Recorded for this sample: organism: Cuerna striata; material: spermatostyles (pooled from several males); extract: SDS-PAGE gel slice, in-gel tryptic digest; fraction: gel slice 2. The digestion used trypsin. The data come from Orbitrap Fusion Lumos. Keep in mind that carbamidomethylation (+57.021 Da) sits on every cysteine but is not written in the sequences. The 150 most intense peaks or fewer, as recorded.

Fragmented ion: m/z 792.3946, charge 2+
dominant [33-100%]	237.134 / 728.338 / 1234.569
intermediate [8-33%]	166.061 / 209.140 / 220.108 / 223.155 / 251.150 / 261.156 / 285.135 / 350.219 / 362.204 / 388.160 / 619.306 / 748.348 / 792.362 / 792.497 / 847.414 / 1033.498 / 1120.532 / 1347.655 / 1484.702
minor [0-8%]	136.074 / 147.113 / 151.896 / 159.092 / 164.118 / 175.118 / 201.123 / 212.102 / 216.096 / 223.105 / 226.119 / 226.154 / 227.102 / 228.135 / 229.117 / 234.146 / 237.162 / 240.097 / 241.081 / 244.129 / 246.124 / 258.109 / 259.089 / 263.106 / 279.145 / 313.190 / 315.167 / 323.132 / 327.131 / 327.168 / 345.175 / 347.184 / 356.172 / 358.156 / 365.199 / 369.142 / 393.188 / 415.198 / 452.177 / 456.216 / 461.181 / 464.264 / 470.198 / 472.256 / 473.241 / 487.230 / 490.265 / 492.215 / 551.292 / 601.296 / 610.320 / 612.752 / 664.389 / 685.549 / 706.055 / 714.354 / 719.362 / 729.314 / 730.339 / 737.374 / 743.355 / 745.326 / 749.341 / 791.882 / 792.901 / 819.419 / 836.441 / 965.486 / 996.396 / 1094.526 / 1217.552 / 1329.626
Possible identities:
1. VHINSWVEEQTNK: confident, 99%
Elemental formula: C69H106N20O23
Calculated mass: 1582.7740 Da
Matched intensity: 63%
Cleavages seen: 12 of 12
Precursor neutral mass: 1582.775 Da
Fragment annotation: 147.11 is y1, 159.09 is imm(W), 201.12 is internal VE-CO, 209.14 is a2, 216.10 is internal TN, 223.16 is internal HI-CO, 228.14 is internal IN, 229.12 is internal VE, 237.13 is b2, 240.10 is internal EQ-H2O, 244.13 is y2-NH3, 251.15 is internal HI, 258.11 is internal EQ, 261.16 is y2, 315.17 is internal INS, 345.18 is y3-NH3, 350.22 is b3, 362.20 is y3, 388.16 is internal NSW, 415.20 is internal WVE, 464.26 is b4, 472.26 is y4-H2O, 473.24 is y4-NH3, 487.23 is internal NSWV, 490.27 is y4, 551.29 is b5, 601.30 is y5-H2O, 619.31 is y5, 719.36 is b6-H2O, 730.34 is y6-H2O, 737.37 is b6, 748.35 is y6, 819.42 is b7-NH3, 836.44 is b7, 847.41 is y7, 965.49 is b8, 1033.50 is y8, 1094.53 is b9, 1120.53 is y9, 1217.55 is y10-NH3, 1234.57 is y10, 1347.66 is y11, 1484.70 is y12